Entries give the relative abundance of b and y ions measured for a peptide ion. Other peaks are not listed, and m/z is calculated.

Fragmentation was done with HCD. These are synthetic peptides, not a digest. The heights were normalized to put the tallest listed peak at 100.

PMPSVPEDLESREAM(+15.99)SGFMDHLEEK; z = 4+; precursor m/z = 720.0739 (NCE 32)
147.113 24 <y1+>; 229.101 59 <b2+>; 276.155 13 <y2+>; 405.198 15 <y3+>; 518.282 13 <y4+>
655.341 45 <y5+>; 770.368 24 <y6+>; 789.347 78 <y20+++>; 822.370 16 <y21+++>; 883.732 10 <y23+++>
891.893 13 <y15++>; 901.408 13 <y7+>; 956.414 14 <y16++>; 1070.470 19 <y18++>; 1111.974 10 <b20++>
1183.517 100 <y20++>

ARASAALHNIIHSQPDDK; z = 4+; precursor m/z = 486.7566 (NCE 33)
147.113 31 <y1+>; 237.613 2 <y4++>; 262.140 75 <y2+>; 264.648 2 <b6++>; 377.167 8 <y3+>
386.215 2 <b4+>; 389.720 38 <b8++>; 413.688 6 <y7++>; 419.239 15 <b12+++>; 435.218 9 <y11+++>
446.741 100 <b9++>; 448.249 16 <b13+++>; 457.252 14 <b5+>; 470.230 2 <y8++>; 474.219 56 <y4+>
490.936 14 <b14+++>; 503.283 66 <b10++>; 528.289 68 <b6+>; 559.825 26 <b11++>; 561.629 10 <b16+++>
583.794 6 <y10++>; 599.971 2 <b17+++>; 602.278 2 <y5+>; 628.355 11 <b12++>; 641.373 83 <b7+>
652.323 10 <y11++>; 671.871 6 <b13++>; 689.310 20 <y6+>; 735.900 3 <b14++>; 778.432 5 <b8+>
826.369 12 <y7+>; 892.475 2 <b9+>; 939.453 8 <y8+>; 1005.559 5 <b10+>; 1118.643 7 <b11+>

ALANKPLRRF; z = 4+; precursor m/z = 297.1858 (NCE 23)
185.128 9 <b2+>; 310.859 16 <y7+++>; 334.538 92 <y8+++>; 344.716 43 <y5++>; 372.233 52 <y9+++>
408.764 35 <y6++>; 465.785 86 <y7++>; 501.304 100 <y8++>

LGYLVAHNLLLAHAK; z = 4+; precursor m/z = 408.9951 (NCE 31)
147.113 70 <y1+>; 171.113 25 <b2+>; 218.150 51 <y2+>; 334.176 31 <b3+>; 355.209 31 <y3+>
426.246 56 <y4+>; 507.296 17 <y14+++>; 508.804 73 <y9++>; 539.330 100 <y5+>; 544.322 83 <y10++>
593.856 96 <y11++>; 650.398 92 <y12++>; 652.414 60 <y6+>; 765.498 17 <y7+>; 879.541 90 <y8+>

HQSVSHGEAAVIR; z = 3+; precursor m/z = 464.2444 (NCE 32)
175.119 30 <y1+>; 226.616 1 <b4++>; 266.125 38 <b2+>; 270.132 1 <b5++>; 288.203 8 <y2+>
338.662 32 <b6++>; 353.157 7 <b3+>; 367.172 32 <b7++>; 387.271 11 <y3+>; 426.738 44 <y8++>
431.694 29 <b8++>; 452.225 11 <b4+>; 458.309 26 <y4+>; 467.212 22 <b9++>; 470.254 24 <y9++>
502.731 19 <b10++>; 519.788 5 <y10++>; 529.346 52 <y5+>; 539.257 34 <b5+>; 552.265 3 <b11++>
563.304 27 <y11++>; 627.333 9 <y12++>; 658.388 23 <y6+>; 676.316 1 <b6+>; 715.410 100 <y7+>
733.338 1 <b7+>; 852.469 9 <y8+>; 939.501 11 <y9+>; 1004.454 1 <b10+>; 1038.569 2 <y10+>
1103.523 1 <b11+>; 1125.601 1 <y11+>

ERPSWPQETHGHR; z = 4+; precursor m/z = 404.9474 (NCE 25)
175.119 6 <y1+>; 253.633 2 <y4++>; 286.151 4 <b2+>; 304.157 2 <y5++>; 312.178 2 <y2+>
321.158 48 <y8+++>; 328.661 3 <b5++>; 368.678 4 <y6++>; 369.199 8 <y3+>; 383.204 1 <b3+>
432.707 10 <y7++>; 470.236 22 <b4+>; 481.234 100 <y8++>; 496.580 1 <y12+++>; 506.258 4 <y4+>
607.306 5 <y5+>; 656.315 18 <b5+>; 736.349 11 <y6+>; 864.407 4 <y7+>

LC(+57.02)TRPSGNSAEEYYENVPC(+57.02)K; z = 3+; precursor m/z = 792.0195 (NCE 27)
147.113 13 <y1+>; 274.122 7 <b2+>; 307.143 7 <y2+>; 404.196 100 <y3+>; 443.714 4 <b8++>
487.230 12 <b9++>; 503.265 9 <y4+>; 522.748 11 <b10++>; 531.271 7 <b4+>; 587.269 19 <b11++>
617.308 14 <y5+>; 651.791 26 <b12++>; 733.322 9 <b13++>; 746.350 24 <y6+>; 886.420 7 <b8+>
909.413 34 <y7+>; 936.397 6 <b16++>; 973.452 5 <b9+>; 985.931 11 <b17++>; 1044.489 14 <b10+>
1050.968 4 <y18++>; 1072.477 21 <y8+>; 1130.984 8 <y19++>; 1173.532 11 <b11+>; 1201.519 14 <y9+>
1302.574 15 <b12+>; 1330.562 7 <y10+>; 1465.638 7 <b13+>